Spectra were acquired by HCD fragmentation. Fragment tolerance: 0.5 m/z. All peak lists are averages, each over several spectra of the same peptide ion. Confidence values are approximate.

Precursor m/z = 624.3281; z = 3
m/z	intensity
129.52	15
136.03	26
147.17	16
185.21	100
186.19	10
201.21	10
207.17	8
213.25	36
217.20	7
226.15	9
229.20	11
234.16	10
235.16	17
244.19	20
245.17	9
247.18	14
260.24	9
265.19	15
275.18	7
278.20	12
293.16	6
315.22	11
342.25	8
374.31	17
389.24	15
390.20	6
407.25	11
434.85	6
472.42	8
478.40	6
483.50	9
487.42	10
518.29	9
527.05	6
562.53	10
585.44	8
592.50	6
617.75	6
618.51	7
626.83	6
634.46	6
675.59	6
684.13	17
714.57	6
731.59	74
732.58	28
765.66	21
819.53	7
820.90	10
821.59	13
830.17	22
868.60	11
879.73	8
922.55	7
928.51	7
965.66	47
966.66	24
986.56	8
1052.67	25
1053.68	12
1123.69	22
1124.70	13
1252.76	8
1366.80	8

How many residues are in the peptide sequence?
The peptide is 16 residues long.

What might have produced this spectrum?
IVEYNEASPHPFINLK
Probability: 99%
Runners-up: none

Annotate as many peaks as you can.
136.03 is Imm-Y | 147.17 is y1+ | 185.21 is a2+ | 213.25 is b2+ | 260.24 is y2+ | 342.25 is b3+ | 374.31 is y3+ | 434.85 is y7++ | 483.50 is y8++ | 487.42 is y4+ | 527.05 is y9++ | 562.53 is y10++ | 626.83 is y11++ | 634.46 is y5+ | 684.13 is y12++ or b12-H2O++ | 714.57 is y6-NH3+ | 731.59 is y6+ | 732.58 is y6+ M+1 | 765.66 is y13++ | 819.53 is b7+ | 830.17 is y14++ | 868.60 is y7+ | 879.73 is y15++ | 965.66 is y8+ | 966.66 is y8+ M+1 | 986.56 is b9-NH3+ | 1052.67 is y9+ | 1053.68 is y9+ M+1 | 1123.69 is y10+ | 1124.70 is y10+ M+1 | 1252.76 is y11+ | 1366.80 is y12+